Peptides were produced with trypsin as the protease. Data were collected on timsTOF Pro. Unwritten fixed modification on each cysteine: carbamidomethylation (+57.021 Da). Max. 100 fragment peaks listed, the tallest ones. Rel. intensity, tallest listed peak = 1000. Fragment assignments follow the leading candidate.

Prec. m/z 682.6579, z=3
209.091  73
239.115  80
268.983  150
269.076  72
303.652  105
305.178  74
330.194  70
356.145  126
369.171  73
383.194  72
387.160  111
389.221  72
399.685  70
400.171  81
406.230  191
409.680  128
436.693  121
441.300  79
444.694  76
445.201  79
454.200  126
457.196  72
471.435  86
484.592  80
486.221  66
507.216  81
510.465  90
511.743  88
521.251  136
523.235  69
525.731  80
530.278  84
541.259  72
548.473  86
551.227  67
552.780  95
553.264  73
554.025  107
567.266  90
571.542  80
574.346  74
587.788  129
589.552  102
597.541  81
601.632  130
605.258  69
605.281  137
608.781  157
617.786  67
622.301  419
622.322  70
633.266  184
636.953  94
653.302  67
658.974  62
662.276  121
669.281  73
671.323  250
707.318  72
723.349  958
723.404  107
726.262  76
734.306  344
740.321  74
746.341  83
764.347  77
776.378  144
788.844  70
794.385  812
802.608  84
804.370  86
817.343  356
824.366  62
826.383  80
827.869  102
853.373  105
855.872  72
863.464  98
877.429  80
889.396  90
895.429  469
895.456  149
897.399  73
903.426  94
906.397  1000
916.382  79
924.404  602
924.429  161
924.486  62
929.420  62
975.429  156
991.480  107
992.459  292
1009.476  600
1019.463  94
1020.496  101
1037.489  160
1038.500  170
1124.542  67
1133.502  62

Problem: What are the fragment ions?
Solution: 305.178 [y_3], 406.230 [y_4], 521.251 [y_5], 622.301 [y_6], 723.349 [y_7], 794.385 [y_8], 895.429 [y_9], 1009.476 [y_10], 853.373 [b_8], 924.404 [b_9], 1037.489 [b_10], 605.281 [y_6-NH3], 776.378 [y_8-H2O], 877.429 [y_9-H2O], 991.480 [y_10-H2O], 992.459 [y_10-NH3], 552.780 [y_11-H2O++], 553.264 [y_11-NH3++], 209.091 [b_2-H2O], 633.266 [b_6-H2O], 734.306 [b_7-H2O], 906.397 [b_9-H2O], 1019.463 [b_10-H2O], 1133.502 [b_11-H2O], 567.266 [b_11-H2O++], 617.786 [b_12-H2O++], 653.302 [b_13-H2O++], 239.115 [internal TH], 1038.500 [b_10 iso1]

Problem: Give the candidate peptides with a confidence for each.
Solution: EPGTHETTAINTATTDTGTK (99%)

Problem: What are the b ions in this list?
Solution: b8, b9 and b10.

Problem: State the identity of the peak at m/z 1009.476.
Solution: The peak at m/z 1009.476 is assigned to y_10, which represents the last 10 residues (NTATTDTGTK), charge 1+.

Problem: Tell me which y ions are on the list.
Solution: y3, y4, y5, y6, y7, y8, y9 and y10.